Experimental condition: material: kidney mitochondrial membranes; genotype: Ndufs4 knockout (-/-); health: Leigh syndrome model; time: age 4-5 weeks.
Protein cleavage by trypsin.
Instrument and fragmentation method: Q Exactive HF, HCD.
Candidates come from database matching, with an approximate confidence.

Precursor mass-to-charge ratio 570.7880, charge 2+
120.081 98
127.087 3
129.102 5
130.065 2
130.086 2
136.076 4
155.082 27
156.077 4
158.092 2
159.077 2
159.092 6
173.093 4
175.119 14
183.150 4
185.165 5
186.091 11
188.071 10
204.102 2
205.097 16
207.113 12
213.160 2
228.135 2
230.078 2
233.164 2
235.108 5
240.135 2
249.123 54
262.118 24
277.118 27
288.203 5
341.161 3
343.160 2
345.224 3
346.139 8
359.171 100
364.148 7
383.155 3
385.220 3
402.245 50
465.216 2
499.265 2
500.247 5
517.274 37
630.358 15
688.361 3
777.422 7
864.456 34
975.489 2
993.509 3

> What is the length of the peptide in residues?
A total of 9 residues.

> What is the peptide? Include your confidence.
FEEAVNYLR - 90%

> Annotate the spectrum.
mz,ion
175.119,y1 +R
288.203,y2 +L
864.456,y7
993.509,y8 +E
277.118,b2 +FE
158.092,y1-NH3
975.489,y8-H2O
249.123,a2
120.081,imm. F
136.076,imm. Y

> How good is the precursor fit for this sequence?
The calculated m/z equals 570.7878; accordingly, the error equals +0.3 ppm.